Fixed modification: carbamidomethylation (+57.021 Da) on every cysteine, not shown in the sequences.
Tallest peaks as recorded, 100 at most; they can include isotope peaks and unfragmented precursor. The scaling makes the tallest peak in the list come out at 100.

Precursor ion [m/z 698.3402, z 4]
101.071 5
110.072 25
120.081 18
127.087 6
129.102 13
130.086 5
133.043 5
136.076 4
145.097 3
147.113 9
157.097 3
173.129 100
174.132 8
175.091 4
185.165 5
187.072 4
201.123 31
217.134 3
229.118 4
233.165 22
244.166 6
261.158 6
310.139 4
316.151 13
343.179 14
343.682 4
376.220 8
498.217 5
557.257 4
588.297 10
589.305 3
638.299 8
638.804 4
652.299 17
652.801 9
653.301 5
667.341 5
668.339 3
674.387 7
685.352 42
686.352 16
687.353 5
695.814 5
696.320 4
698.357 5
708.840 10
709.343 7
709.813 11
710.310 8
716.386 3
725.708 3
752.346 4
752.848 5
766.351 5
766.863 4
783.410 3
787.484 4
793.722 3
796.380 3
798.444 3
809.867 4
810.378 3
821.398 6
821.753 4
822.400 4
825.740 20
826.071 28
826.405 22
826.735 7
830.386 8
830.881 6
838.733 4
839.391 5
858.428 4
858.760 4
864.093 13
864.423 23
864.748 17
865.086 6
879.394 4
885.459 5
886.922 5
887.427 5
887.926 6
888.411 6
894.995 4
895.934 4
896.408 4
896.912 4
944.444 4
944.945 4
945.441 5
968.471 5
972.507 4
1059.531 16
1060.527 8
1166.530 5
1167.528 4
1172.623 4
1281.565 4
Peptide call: SLDPFFSREPSSMHISSSLPPDTQK
Match probability: 0.99
Intensity explained: 60%
Bond coverage: 12 of 24
Source protein: E3 ubiquitin-protein ligase HUWE1 (HUWE1, Q7Z6Z7)
Protein's organism: Homo sapiens
What each peak is: 101.071 (imm. Q), 110.072 (imm. H), 120.081 (imm. F), 129.102 (y1-18), 130.086 (y1-17), 147.113 (y1), 173.129 (a2), 174.132 (a2 M+1), 201.123 (b2), 229.118 (internal LD), 310.139 (internal PPD), 316.151 (b3), 343.179 (y6^2+), 343.682 (y6^2+ M+1), 376.220 (y3), 588.297 (y5), 589.305 (y5 M+1), 667.341 (y6-18), 668.339 (y6-18 M+1), 685.352 (y6), 686.352 (y6 M+1), 687.353 (y6 M+2), 798.444 (y7), 809.867 (b14^2+), 825.740 (y22^3+), 826.071 (y22^3+ M+1), 826.405 (y22^3+ M+2), 826.735 (y22^3+ M+3), 839.391 (b23^3+), 864.093 (y23^3+), 864.423 (y23^3+ M+1), 885.459 (y8), 944.444 (b17-18^2+), 944.945 (b17-18^2+ M+1), 945.441 (b17-18^2+ M+2), 972.507 (y9), 1059.531 (y10), 1060.527 (y10 M+1), 1172.623 (y11)

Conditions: Sample organism: Homo sapiens. Recorded for this sample: material: colorectal tissue, microdissected cells (FFPE); clinical group: cancer. Note that fragmentation was by HCD.